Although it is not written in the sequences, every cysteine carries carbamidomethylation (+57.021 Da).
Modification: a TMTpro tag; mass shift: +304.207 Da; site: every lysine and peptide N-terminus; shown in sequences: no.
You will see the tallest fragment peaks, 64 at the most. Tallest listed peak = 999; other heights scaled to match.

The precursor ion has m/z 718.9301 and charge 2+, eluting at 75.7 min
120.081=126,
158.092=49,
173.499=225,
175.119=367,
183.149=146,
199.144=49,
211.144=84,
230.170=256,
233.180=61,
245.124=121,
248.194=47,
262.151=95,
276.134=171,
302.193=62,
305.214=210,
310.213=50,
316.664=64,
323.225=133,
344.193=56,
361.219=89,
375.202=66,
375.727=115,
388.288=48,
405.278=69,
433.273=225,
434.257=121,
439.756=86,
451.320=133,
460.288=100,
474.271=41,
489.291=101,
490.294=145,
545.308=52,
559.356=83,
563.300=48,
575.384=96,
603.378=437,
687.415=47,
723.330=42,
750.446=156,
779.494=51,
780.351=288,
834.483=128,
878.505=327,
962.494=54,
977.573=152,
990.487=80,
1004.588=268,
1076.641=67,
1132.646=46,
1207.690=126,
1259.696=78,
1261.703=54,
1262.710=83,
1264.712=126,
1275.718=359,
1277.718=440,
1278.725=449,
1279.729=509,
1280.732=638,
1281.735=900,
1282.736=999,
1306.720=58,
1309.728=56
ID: QGIFQVVVSR
Chance of being right: 0.99
Modified residues: only the fixed ones | Elemental formula: C59[13C]7H110N16[15N]2O17 | Error: -1.1 ppm | Intensity explained: 32% | Cleavages seen: 9 of 9
Assignments:
120.081=126 [imm(F)],
158.092=49 [y1-NH3],
173.499=225 [?],
175.119=367 [y1],
183.149=146 [?],
199.144=49 [?],
211.144=84 [?],
230.170=256 [?],
233.180=61 [?],
245.124=121 [y2-NH3],
248.194=47 [?],
262.151=95 [y2],
276.134=171 [?],
302.193=62 [?],
305.214=210 [tag ion],
310.213=50 [?],
316.664=64 [?],
323.225=133 [?],
344.193=56 [y3-NH3],
361.219=89 [y3],
375.202=66 [internal-FQV],
375.727=115 [?],
388.288=48 [?],
405.278=69 [a1],
433.273=225 [b1],
434.257=121 [?],
439.756=86 [?],
451.320=133 [?],
460.288=100 [y4],
474.271=41 [internal-FQVV],
489.291=101 [?],
490.294=145 [b2],
545.308=52 [?],
559.356=83 [y5],
563.300=48 [?],
575.384=96 [a3],
603.378=437 [b3],
687.415=47 [y6],
723.330=42 [?],
750.446=156 [b4],
779.494=51 [?],
780.351=288 [?],
834.483=128 [y7],
878.505=327 [b5],
962.494=54 [?],
977.573=152 [b6],
990.487=80 [?],
1004.588=268 [y9],
1076.641=67 [b7],
1132.646=46 [?],
1207.690=126 [?],
1259.696=78 [?],
1261.703=54 [?],
1262.710=83 [?],
1264.712=126 [?],
1275.718=359 [?],
1277.718=440 [?],
1278.725=449 [?],
1279.729=509 [?],
1280.732=638 [?],
1281.735=900 [?],
1282.736=999 [?],
1306.720=58 [?],
1309.728=56 [?]

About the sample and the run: In terms of species, the sample is from Rattus norvegicus. Proteins were digested with trypsin. Fragmentation by HCD; spectra measured on Orbitrap Fusion.